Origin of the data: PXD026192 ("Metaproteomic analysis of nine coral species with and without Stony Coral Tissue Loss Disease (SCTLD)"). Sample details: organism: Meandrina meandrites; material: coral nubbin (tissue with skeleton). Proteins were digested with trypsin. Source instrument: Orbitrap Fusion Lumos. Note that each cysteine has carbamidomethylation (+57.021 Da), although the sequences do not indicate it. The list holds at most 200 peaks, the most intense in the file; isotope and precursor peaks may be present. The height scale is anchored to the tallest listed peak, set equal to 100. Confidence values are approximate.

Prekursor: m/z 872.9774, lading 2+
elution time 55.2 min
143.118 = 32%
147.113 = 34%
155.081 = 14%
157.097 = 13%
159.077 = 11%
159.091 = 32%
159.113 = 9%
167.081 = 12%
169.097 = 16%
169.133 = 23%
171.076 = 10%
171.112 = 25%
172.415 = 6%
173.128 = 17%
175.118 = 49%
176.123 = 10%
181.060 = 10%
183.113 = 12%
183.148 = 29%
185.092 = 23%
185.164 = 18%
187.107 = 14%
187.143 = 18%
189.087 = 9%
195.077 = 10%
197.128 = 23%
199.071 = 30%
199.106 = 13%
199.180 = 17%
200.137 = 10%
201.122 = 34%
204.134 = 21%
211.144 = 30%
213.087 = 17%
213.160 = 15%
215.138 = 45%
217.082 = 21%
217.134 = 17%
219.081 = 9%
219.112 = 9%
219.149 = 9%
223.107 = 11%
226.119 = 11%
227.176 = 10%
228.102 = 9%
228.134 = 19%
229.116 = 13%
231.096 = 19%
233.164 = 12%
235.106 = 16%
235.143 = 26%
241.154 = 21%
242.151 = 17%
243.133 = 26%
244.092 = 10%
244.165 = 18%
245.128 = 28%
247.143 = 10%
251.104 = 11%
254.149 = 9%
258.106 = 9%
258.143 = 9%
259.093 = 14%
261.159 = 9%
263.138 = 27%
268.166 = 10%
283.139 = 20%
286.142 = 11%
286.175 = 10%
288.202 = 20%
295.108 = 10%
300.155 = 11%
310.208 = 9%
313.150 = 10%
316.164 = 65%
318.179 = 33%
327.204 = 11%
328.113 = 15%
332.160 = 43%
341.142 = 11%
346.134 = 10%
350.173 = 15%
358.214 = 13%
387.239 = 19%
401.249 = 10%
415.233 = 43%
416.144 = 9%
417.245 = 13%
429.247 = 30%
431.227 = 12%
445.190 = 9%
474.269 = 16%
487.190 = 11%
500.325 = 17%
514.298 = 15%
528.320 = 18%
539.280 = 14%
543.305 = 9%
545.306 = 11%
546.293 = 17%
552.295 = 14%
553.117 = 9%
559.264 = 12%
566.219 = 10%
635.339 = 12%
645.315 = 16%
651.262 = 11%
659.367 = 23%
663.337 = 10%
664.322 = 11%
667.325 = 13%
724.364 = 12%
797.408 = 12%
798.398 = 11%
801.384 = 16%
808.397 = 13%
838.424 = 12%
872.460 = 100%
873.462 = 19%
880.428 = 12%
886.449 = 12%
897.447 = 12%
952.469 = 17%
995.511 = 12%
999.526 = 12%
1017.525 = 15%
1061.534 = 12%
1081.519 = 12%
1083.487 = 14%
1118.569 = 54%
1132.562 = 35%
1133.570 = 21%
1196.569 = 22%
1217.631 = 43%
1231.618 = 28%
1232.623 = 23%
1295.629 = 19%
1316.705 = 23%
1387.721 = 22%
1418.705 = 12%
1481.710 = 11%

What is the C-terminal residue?
That is lysine (K).

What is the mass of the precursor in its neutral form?
The m/z less the proton mass (1.00728), all multiplied by 2, is 1743.940 Da.

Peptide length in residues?
17 residues long.

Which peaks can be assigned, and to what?
147.113 is y1 +K | 204.134 is y2 +G | 318.179 is y3 +N | 417.245 is y4 +V | 546.293 is y5 +E | 659.367 is y6 +L | 1061.534 is y10 | 1118.569 is y11 +G | 1217.631 is y12 +V | 1316.705 is y13 +V | 1387.721 is y14 +A | 211.144 is b2 +IP | 358.214 is b3 +F | 429.247 is b4 +A | 528.320 is b5 +V | 886.449 is b9 | 187.107 is y2-17 | 183.148 is a2 | 500.325 is a5 | 316.164 is int. PFA | 327.204 is int. AVVG | 415.233 is int. PFAV | 514.298 is int. PFAVV

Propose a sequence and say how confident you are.
IPFAVVGSN[+0.9840]TVLEVNGK
Confidence in the match: fairly confident
Other contenders: nothing close

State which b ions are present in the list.
b2, b3, b4, b5 and b9.